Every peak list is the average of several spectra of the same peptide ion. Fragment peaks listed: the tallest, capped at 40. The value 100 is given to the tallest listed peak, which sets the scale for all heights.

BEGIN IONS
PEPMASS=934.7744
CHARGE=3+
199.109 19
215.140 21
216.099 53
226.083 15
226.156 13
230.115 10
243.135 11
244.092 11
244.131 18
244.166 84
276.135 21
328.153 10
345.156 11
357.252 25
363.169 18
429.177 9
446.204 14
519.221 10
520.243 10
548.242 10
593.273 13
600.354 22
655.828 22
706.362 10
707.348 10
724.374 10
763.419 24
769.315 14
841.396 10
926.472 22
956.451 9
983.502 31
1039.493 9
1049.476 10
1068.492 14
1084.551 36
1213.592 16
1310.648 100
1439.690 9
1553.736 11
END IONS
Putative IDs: {"TNFTFLSYFQNEPETGYYGWLPK": "firm"}
Bond coverage: 14 of 22
Explained peaks:
y2: 244.166
y3: 357.252
y5: 600.354
y6: 763.419
y8: 983.502
y9: 1084.551
y10: 1213.592
y11: 1310.648
y11++: 655.828
y12: 1439.690
y13: 1553.736
y14++: 841.396
b2: 216.099
b3: 363.169
b6: 724.374
y2-H2O: 226.156
b3-H2O: 345.156
b4-H2O: 446.204
b5-H2O: 593.273
b6-H2O: 706.362
b6-NH3: 707.348
b8-H2O: 956.451
int(NE-H2O): 226.083
int(NE): 244.092
int(FQ): 276.135
int(PET): 328.153
int(FQNE): 519.221
int(PETGY): 548.242

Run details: Organism: Escherichia coli. The data were collected using HCD fragmentation.